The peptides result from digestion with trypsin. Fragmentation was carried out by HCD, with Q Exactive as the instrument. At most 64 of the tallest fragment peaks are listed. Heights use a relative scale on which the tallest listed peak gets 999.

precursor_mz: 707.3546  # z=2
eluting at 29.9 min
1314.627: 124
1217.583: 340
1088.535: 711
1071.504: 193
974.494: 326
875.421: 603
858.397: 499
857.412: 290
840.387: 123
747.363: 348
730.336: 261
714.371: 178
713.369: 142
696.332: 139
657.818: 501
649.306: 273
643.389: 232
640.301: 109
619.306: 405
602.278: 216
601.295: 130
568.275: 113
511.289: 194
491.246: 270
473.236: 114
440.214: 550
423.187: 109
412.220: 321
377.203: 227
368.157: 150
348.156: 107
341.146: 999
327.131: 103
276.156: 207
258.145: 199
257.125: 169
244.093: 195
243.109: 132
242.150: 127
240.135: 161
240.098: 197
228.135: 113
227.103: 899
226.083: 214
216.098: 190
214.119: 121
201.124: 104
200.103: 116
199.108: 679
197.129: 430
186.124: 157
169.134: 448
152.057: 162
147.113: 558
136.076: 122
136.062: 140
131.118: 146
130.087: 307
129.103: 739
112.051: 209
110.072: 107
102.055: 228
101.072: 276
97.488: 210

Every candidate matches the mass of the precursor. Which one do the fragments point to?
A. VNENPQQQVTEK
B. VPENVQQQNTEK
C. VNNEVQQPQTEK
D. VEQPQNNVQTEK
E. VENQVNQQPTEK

B, VPENVQQQNTEK.

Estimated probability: 0.99
Fragment matches: internal PEN 341.146 | internal PE 227.103 | y1-H2O 129.103 | y9 1088.535 | internal PE-CO 199.108 | y7 875.421 | y1 147.113 | b4 440.214 | y11²⁺ 657.818 | y7-NH3 858.397 | a2 169.134 | b2 197.129 | y5 619.306 | y6 747.363 | y10 1217.583 | y8 974.494 | a4 412.220 | y1-NH3 130.087 | y7-H2O 857.412 | imm Q 101.072 | y11-NH3²⁺ 649.306 | y4 491.246 | y6-NH3 730.336 | imm E 102.055 | y3 377.203 | y5-NH3 602.278 | internal EN-H2O 226.083 | y2 276.156 | y2-H2O 258.145 | internal EN 244.093 | y9-NH3 1071.504 | internal NT 216.098 | internal QQ 257.125 | internal NV-CO 186.124 | internal PENVQQ 696.332 | internal QN 243.109 | y5-H2O 601.295 | y11 1314.627 | internal NV 214.119 | y4-H2O 473.236 | internal VQ 228.135 | internal PENVQ 568.275 | b4-NH3 423.187